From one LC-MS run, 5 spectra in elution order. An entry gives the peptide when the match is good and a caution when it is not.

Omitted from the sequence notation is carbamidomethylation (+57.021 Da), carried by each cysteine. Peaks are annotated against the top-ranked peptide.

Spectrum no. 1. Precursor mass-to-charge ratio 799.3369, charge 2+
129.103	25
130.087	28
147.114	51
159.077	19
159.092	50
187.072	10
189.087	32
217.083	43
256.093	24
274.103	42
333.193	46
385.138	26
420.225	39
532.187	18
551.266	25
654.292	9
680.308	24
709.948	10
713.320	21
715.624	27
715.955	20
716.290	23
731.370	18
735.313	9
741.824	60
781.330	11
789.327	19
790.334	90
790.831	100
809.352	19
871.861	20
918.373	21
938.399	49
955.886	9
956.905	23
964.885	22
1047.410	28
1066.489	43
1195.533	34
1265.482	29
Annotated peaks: y1 147.114 | y2 333.193 | y3 420.225 | y4 551.266 | y5 680.308 | y6 809.352 | y7 938.399 | y8 1066.489 | y9 1195.533 | y11^2 713.320 | y12^2 741.824 | b3 274.103 | b5 532.187 | b7 789.327 | b8 918.373 | b9 1047.410 | b11 1265.482 | y1-H2O 129.103 | y1-NH3 130.087 | b3-H2O 256.093 | b4-H2O 385.138 | parent-H2O^2 790.334 | parent-NH3^2 790.831 | GT internal 159.077 | imm(W) 159.092
Leading candidate: N[+0.9840]GTEEKEEEMSWK
Est. probability: 99%
Other candidates: none

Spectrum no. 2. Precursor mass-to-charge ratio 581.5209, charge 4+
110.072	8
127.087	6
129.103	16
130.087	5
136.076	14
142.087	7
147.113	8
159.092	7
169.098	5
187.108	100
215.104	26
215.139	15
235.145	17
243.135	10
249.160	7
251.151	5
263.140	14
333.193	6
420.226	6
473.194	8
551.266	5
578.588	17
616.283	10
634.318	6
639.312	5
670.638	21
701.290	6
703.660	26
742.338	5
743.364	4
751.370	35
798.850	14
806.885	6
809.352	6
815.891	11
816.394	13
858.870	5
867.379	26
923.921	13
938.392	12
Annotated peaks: y1 147.113 | y2 333.193 | y3 420.226 | y4 551.266 | y6 809.352 | y7 938.392 | y13^2 798.850 | y14^2 867.379 | y14^3 578.588 | y15^2 923.921 | y15^3 616.283 | y16^3 670.638 | y17^3 703.660 | b2 215.104 | y1-H2O 129.103 | y1-NH3 130.087 | y14-NH3^2 858.870 | a2 187.108 | VY-CO internal 235.145 | IH internal 251.151 | VY internal 263.140 | imm(H) 110.072 | imm(Y) 136.076 | imm(W) 159.092
Leading candidate: DVVYIHNGTEEKEEEMSWK
Est. probability: 99%
Other candidates: none

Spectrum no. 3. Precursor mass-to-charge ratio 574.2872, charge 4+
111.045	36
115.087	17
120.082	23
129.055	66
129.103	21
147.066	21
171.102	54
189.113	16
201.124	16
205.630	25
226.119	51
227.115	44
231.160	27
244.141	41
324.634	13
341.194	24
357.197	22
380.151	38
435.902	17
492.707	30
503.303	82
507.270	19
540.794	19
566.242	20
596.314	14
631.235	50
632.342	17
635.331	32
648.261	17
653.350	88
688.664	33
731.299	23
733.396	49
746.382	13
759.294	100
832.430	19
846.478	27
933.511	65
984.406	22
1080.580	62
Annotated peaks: y4 503.303 | y5 632.342 | y6 733.396 | y7 846.478 | y8 933.511 | y9 1080.580 | y9^2 540.794 | y11^2 653.350 | y11^3 435.902 | y1-H2O 129.103 | y10-NH3^2 596.314 | SRP internal 341.194 | PMK internal 357.197 | imm(F) 120.082
Leading candidate: VYSRPPCQ[+0.9840]PQFSLTEPMKK
Est. probability: 75%
Other candidates: VYSRPPCQPQFSLTEPMKK as its M+1 isotope (confidence 10%)
The extra dalton could be deamidation or an isotope peak.

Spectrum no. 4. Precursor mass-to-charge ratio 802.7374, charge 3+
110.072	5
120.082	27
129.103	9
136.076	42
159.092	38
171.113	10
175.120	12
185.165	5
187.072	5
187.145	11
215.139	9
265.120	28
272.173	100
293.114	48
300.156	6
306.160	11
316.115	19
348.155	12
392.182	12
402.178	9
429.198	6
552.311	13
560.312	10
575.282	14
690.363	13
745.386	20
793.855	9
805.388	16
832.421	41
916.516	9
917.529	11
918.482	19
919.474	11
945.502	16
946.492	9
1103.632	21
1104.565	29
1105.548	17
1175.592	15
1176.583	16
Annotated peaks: y1 175.120 | y2 272.173 | y5 575.282 | y7 745.386 | y8 832.421 | y9 945.502 | b3 348.155 | b5 560.312 | imm(F) 120.082 | imm(W) 159.092
Leading candidate: EFALVVVNDDTAWLSGLTSDPR as its M+1 isotope
Est. probability: 70%
Other candidates: EFALVVVN[+0.9840]DDTAWLSGLTSDPR (confidence 20%)
The extra dalton could be deamidation or an isotope peak.

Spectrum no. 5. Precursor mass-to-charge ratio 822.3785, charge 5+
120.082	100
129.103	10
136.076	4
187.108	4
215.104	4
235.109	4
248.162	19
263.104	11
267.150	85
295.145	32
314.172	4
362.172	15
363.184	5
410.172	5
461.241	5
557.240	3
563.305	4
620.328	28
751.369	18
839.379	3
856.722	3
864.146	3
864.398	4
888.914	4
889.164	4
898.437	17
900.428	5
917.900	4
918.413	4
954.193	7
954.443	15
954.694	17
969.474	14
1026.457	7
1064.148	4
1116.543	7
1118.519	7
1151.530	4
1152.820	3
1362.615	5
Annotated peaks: y2 248.162 | y5 563.305 | y6 620.328 | y7 751.369 | y8 898.437 | y9 969.474 | y10 1116.543 | y12 1362.615 | y26^3 1026.457 | y27^3 1064.148 | y29^3 1151.530 | b2 295.145 | b4 557.240 | b23^3 954.443 | y1-H2O 129.103 | b7-H2O 900.428 | a2 267.150 | DV-CO internal 187.108 | DV internal 215.104 | FD-CO internal 235.109 | FD internal 263.104 | DVV internal 314.172 | FDV internal 362.172 | FFD internal 410.172 | FDVV internal 461.241 | imm(F) 120.082 | imm(Y) 136.076
Leading candidate: FFFDVVYIHNGTEEKEEEMSWKDMFAFMGSLDTK
Est. probability: 90%
Other candidates: none

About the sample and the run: The sample originates from Homo sapiens. Note that fragmentation was by HCD.